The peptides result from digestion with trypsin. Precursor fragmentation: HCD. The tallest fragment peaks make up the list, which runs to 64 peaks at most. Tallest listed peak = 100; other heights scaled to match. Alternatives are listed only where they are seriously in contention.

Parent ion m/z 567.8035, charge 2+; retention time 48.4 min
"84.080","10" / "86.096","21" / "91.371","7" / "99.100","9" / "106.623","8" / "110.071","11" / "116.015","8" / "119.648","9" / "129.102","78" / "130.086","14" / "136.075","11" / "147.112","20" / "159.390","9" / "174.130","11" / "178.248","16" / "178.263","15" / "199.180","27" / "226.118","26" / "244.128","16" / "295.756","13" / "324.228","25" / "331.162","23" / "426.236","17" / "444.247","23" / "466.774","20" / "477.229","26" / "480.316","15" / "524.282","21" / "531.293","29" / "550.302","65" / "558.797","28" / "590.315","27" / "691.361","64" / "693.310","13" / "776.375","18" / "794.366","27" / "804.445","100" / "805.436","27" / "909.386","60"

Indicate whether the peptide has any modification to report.
Affirmative: deamidation on N2.

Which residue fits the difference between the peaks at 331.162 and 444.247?
The observed gap, 113.085, agrees with the residue mass of leucine or isoleucine (L/I), 113.084.

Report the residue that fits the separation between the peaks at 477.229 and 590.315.
A gap of 113.086 fits leucine or isoleucine (L/I), residue mass 113.084.

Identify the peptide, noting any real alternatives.
SN(+0.98)KITITNDK, 99%

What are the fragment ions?
  84.08 imm K-NH3
  86.10 imm L/I
  129.10 y1-H2O
  130.09 y1-NH3
  147.11 y1
  244.13 y2-H2O
  331.16 b3
  426.24 b4-H2O
  444.25 b4
  466.77 y8^2+
  477.23 y4
  524.28 y9^2+
  558.80 precursor-H2O^2+
  590.32 y5
  691.36 y6
  804.45 y7

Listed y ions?
y1, y4, y5, y6, y7, y8 and y9.